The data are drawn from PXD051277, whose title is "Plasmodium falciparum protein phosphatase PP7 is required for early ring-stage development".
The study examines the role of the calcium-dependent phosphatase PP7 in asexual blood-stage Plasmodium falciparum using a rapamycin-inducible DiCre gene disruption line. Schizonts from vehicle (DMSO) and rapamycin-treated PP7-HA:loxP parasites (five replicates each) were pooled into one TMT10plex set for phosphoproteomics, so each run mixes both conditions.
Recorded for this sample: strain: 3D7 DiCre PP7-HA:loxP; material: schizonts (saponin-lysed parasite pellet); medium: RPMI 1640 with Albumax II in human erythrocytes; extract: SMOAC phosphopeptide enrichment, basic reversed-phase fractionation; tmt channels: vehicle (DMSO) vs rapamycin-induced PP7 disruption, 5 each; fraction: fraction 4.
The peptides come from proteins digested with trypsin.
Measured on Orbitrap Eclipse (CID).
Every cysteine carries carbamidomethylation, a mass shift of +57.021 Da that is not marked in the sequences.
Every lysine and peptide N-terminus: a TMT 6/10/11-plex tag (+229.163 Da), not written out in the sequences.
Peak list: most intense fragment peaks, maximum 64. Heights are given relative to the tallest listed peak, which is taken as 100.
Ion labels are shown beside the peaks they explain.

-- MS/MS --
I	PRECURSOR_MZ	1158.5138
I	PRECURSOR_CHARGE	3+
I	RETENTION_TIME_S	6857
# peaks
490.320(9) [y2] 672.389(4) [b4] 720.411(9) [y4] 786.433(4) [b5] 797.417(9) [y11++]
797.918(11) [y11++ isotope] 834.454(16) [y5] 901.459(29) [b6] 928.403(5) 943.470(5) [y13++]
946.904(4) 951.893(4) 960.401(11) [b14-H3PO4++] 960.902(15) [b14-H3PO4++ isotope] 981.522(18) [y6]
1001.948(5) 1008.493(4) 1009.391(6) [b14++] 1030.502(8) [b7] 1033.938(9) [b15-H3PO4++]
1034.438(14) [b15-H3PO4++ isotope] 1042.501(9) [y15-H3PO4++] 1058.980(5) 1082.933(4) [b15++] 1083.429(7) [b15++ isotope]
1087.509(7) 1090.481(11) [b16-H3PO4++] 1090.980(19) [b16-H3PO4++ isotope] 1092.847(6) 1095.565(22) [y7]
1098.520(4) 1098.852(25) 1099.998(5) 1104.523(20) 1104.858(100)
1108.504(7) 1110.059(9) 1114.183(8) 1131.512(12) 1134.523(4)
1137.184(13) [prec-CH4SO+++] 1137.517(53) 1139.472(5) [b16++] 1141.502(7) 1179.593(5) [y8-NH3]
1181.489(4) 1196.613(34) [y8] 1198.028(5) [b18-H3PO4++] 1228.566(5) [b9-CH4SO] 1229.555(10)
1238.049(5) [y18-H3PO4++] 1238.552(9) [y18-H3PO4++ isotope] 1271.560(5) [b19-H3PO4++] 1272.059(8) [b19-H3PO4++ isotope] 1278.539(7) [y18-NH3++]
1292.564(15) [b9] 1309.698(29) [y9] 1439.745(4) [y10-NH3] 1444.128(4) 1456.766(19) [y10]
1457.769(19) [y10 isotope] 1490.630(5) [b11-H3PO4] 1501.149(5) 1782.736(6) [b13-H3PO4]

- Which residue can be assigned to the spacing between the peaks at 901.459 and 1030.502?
  Observed 129.043, residue mass 129.043, matched to glutamate (E).

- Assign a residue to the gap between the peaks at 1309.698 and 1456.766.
  Peak-to-peak difference 147.068; matches phenylalanine (F), residue mass 147.068.

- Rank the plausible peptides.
  - NTNLNDEM(ox)DS(ph)EYEHFLTNFNTENK: 99%

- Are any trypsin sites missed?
  No site was missed.

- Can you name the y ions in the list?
  y2, y4, y5, y6, y7, y8, y9, y10, y11 and y13.

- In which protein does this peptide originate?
  serine--tRNA ligase (PF3D7_0717700, Q8IBS3), residues 466 to 489.

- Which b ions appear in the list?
  b4, b5, b6, b7, b9, b14, b15 and b16.